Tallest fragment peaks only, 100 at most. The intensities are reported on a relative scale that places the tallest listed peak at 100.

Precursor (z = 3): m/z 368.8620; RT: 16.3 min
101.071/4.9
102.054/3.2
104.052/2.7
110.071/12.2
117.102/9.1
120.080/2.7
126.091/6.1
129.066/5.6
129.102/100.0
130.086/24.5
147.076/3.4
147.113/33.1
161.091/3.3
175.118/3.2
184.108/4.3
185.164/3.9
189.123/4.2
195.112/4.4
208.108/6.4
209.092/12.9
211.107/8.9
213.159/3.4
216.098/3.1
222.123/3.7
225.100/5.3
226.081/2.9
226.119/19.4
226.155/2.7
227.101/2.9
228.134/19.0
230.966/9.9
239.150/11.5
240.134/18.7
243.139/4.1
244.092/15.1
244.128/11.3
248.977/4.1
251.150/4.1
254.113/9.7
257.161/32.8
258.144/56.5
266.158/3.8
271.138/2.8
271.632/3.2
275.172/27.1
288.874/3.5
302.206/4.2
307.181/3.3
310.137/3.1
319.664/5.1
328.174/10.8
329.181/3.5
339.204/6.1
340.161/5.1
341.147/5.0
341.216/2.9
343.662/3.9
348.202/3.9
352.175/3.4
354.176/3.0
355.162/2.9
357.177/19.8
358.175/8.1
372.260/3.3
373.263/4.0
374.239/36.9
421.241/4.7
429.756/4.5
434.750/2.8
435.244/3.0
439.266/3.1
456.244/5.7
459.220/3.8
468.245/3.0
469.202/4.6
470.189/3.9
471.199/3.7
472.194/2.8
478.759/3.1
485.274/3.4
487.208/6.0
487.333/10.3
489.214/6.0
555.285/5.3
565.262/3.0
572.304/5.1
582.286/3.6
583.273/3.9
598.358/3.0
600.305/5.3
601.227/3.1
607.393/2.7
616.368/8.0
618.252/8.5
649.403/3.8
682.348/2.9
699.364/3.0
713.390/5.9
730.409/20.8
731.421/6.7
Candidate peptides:
#1 MDKNELVQK (firm)
Mods: none
Calculated mass: 1103.5645 Da
Precursor error: -0.3 ppm
Precursor neutral mass: 1103.564 Da
Peak assignments: {"101.071": "imm. Q", "102.054": "imm. E", "104.052": "imm. M", "129.102": "y1-H2O", "130.086": "y1-NH3", "147.113": "y1", "257.161": "y2-H2O", "258.144": "y2-NH3", "275.172": "y2", "341.216": "internal LVQ", "357.177": "internal NEL", "358.175": "internal DKN", "374.239": "y3", "421.241": "y7-NH3^2", "429.756": "y7^2", "456.244": "internal NELV", "471.199": "b4-H2O", "478.759": "y8-NH3^2", "485.274": "internal KNEL", "489.214": "b4", "598.358": "y5-H2O", "601.227": "b5-NH3", "616.368": "y5", "618.252": "b5", "713.390": "y6-NH3", "730.409": "y6"}

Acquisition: Sample conditions: run type: standard. Fragment ions were generated by HCD. Material: synthetic peptides.